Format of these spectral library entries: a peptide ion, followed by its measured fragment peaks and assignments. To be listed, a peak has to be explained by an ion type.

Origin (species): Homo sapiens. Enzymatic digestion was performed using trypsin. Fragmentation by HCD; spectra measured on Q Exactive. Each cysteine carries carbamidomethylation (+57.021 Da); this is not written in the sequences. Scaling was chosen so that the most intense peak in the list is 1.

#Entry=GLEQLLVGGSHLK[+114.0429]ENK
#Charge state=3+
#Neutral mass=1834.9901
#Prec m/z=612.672
101.072 : 0.126 [imm Q]
102.056 : 0.138 [imm E]
110.072 : 0.146 [imm H]
129.103 : 0.209 [y1-H2O]
130.087 : 0.088 [y1-NH3]
143.118 : 1.000 [a2]
147.113 : 0.125 [y1]
171.113 : 0.415 [b2]
185.165 : 0.160 [internal-LV-CO]
199.181 : 0.098 [internal-LL-CO]
202.082 : 0.079 [internal-GGS]
213.160 : 0.048 [internal-LV]
214.155 : 0.063 [internal-QL-CO]
215.139 : 0.060 [internal-LE-CO]
227.176 : 0.118 [internal-LL]
230.114 : 0.052 [internal-EQ-CO]
240.098 : 0.278 [internal-EQ-H2O]
242.150 : 0.074 [internal-QL]
243.134 : 0.040 [internal-LE]
244.130 : 0.036 [y2-NH3]
258.109 : 0.264 [internal-EQ]
261.156 : 0.152 [y2]
300.155 : 0.070 [b3]
353.183 : 0.205 [internal-LEQ-H2O]
355.235 : 0.047 [internal-QLL]
371.193 : 0.099 [internal-LEQ]
372.189 : 0.081 [y3-H2O]
390.199 : 0.043 [y3]
410.205 : 0.051 [b4-H2O]
411.186 : 0.082 [b4-NH3]
428.216 : 0.051 [b4]
441.744 : 0.047 [y6++]
485.262 : 0.043 [y7++]
513.772 : 0.051 [y8++]
533.278 : 0.057 [y9-H2O++]
542.282 : 0.391 [y9++]
591.817 : 0.332 [y10++]
632.340 : 0.107 [y4]
648.360 : 0.217 [y11++]
704.903 : 0.085 [y12++]
705.403 : 0.098 [y12++ iso1]
745.423 : 0.086 [y5]
760.421 : 0.081 [y13-NH3++]
969.512 : 0.043 [y7]
1026.535 : 0.046 [y8]
1083.559 : 0.220 [y9]
1182.627 : 0.110 [y10]
END
ID confidence: near certain

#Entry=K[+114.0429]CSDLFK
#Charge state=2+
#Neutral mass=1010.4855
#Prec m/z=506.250
101.108 : 0.037 [imm K]
120.081 : 0.655 [imm F]
129.103 : 0.758 [y1-H2O]
130.087 : 0.574 [y1-NH3]
133.044 : 0.135 [imm C(cam)]
147.113 : 1.000 [y1]
276.171 : 0.072 [y2-H2O]
294.182 : 0.475 [y2]
316.151 : 0.136 [internal-SDL]
345.086 : 0.027 [internal-CSD-H2O]
363.098 : 0.159 [internal-CSD]
386.149 : 0.035 [b2-NH3]
403.176 : 0.055 [b2]
407.266 : 0.252 [y3]
463.217 : 0.036 [internal-SDLF]
476.182 : 0.080 [internal-CSDL]
522.294 : 0.059 [y4]
605.237 : 0.116 [b4]
609.327 : 0.477 [y5]
690.327 : 0.030 [a5]
700.310 : 0.030 [b5-H2O]
718.322 : 0.098 [b5]
751.345 : 0.063 [y6-H2O]
752.333 : 0.025 [y6-NH3]
769.358 : 0.493 [y6]
END
ID confidence: near certain

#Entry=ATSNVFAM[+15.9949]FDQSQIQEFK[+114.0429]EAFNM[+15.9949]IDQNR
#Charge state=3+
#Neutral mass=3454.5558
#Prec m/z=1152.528
120.081 : 0.343 [imm F]
145.098 : 0.292 [a2]
155.082 : 0.165 [b2-H2O]
173.093 : 0.801 [b2]
174.088 : 0.079 [internal-SN-CO]
175.119 : 0.409 [y1]
186.124 : 0.229 [internal-NV-CO]
202.083 : 0.751 [internal-SN]
214.119 : 0.223 [internal-NV]
216.098 : 0.116 [internal-QS]
219.080 : 0.121 [internal-AM[+15.9949]]
219.113 : 0.091 [internal-FA]
242.114 : 0.318 [b3-H2O]
244.093 : 0.096 [internal-DQ]
247.145 : 0.085 [internal-VF]
258.109 : 0.124 [internal-QE]
283.140 : 0.122 [internal-SNV-H2O]
285.120 : 0.107 [internal-TSN-H2O]
289.162 : 0.366 [y2]
301.151 : 0.533 [internal-SNV]
303.131 : 0.206 [internal-TSN]
346.174 : 0.082 [a4]
354.178 : 0.106 [internal-K[+114.0429]E-H2O]
356.157 : 0.608 [b4-H2O]
357.140 : 0.172 [b4-NH3]
361.188 : 0.103 [internal-NVF]
366.149 : 0.210 [internal-FAM[+15.9949]]
372.189 : 0.191 [internal-K[+114.0429]E]
374.168 : 0.616 [b4]
400.194 : 0.114 [y3-NH3]
402.199 : 0.202 [internal-TSNV]
410.139 : 0.086 [internal-M[+15.9949]FD]
417.222 : 0.995 [y3]
443.226 : 0.101 [internal-K[+114.0429]EA]
445.242 : 0.406 [a5]
455.226 : 0.318 [b5-H2O]
456.209 : 0.512 [b5-NH3]
473.237 : 1.000 [b5]
499.253 : 0.081 [internal-QIQE]
501.246 : 0.095 [internal-EFK[+114.0429]-H2O]
515.224 : 0.079 [y4-NH3]
519.258 : 0.224 [internal-EFK[+114.0429]]
532.249 : 0.855 [y4]
590.295 : 0.101 [internal-FK[+114.0429]EA]
602.294 : 0.154 [b6-H2O]
603.280 : 0.150 [b6-NH3]
620.306 : 0.178 [b6]
645.334 : 0.389 [y5]
673.334 : 0.080 [b7-H2O]
674.321 : 0.088 [b7-NH3]
691.345 : 0.113 [b7]
728.371 : 0.146 [y6-CH4SO]
748.353 : 0.114 [y11++]
792.370 : 0.214 [y6]
821.889 : 0.098 [y12++]
842.415 : 0.311 [y7-CH4SO]
906.412 : 0.444 [y7]
989.485 : 0.290 [y8-CH4SO]
1053.483 : 0.386 [y8]
1060.520 : 0.357 [y9-CH4SO]
1124.520 : 0.421 [y9]
1170.049 : 0.082 [y18-NH3++]
1189.565 : 0.250 [y10-CH4SO]
1253.562 : 0.385 [y10]
1431.694 : 0.123 [y11-CH4SO]
1495.699 : 0.170 [y11]
1642.771 : 0.127 [y12]
1771.824 : 0.087 [y13]
1899.882 : 0.096 [y14]
END
ID confidence: near certain

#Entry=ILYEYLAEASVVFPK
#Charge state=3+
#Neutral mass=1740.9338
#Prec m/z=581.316
102.056 : 0.496 [imm E]
120.081 : 0.930 [imm F]
129.103 : 0.558 [y1-H2O]
130.087 : 0.386 [y1-NH3]
136.076 : 0.901 [imm Y]
147.113 : 0.344 [y1]
199.181 : 0.521 [a2]
226.155 : 0.267 [y2-H2O]
227.139 : 0.104 [y2-NH3]
227.176 : 0.303 [b2]
244.166 : 1.000 [y2]
286.176 : 0.166 [internal-SVV]
357.215 : 0.077 [internal-ASVV]
388.188 : 0.088 [internal-LYE-H2O]
390.240 : 0.114 [b3]
391.235 : 0.524 [y3]
406.198 : 0.229 [internal-LYE]
456.178 : 0.233 [internal-YEY]
477.236 : 0.108 [internal-EYLA]
490.305 : 0.424 [y4]
519.282 : 0.091 [b4]
569.263 : 0.093 [internal-LYEY]
589.373 : 0.124 [y5]
654.351 : 0.099 [a5]
676.406 : 0.284 [y6]
682.344 : 0.188 [b5]
747.443 : 0.260 [y7]
876.481 : 0.136 [y8]
947.520 : 0.126 [y9]
END
ID confidence: very likely

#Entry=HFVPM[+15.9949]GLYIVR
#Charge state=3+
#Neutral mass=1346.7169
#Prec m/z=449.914
110.072 : 0.608 [imm H]
120.081 : 0.607 [imm F]
136.076 : 0.375 [imm Y]
158.093 : 0.266 [y1-NH3]
175.119 : 0.815 [y1]
241.132 : 0.306 [b4++]
257.140 : 0.277 [a2]
257.162 : 0.145 [y2-NH3]
274.188 : 0.161 [y2]
285.135 : 0.960 [b2]
314.650 : 0.199 [b5++]
343.161 : 0.062 [b6++]
366.194 : 0.289 [b3-H2O]
384.204 : 0.711 [b3]
387.272 : 0.255 [y3]
550.337 : 1.000 [y4]
621.317 : 0.068 [b6-CH4SO]
663.421 : 0.075 [y5]
685.315 : 0.263 [b6]
720.443 : 0.219 [y6]
END
ID confidence: near certain

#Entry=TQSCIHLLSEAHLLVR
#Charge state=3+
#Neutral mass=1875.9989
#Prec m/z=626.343
101.072 : 0.389 [imm Q]
102.056 : 0.090 [imm E]
110.072 : 1.000 [imm H]
175.119 : 0.679 [y1]
212.103 : 0.123 [b2-H2O]
230.114 : 0.365 [b2]
274.188 : 0.076 [y2]
319.211 : 0.362 [y5++]
354.730 : 0.074 [y6++]
364.235 : 0.091 [internal-IHL]
387.273 : 0.385 [y3]
498.214 : 0.151 [internal-SCIH]
500.357 : 0.592 [y4]
637.417 : 0.450 [y5]
644.381 : 0.283 [y11++]
708.455 : 0.112 [y6]
824.457 : 0.274 [y14++]
924.531 : 0.304 [y8]
1037.613 : 0.319 [y9]
1150.700 : 0.187 [y10]
END
ID confidence: near certain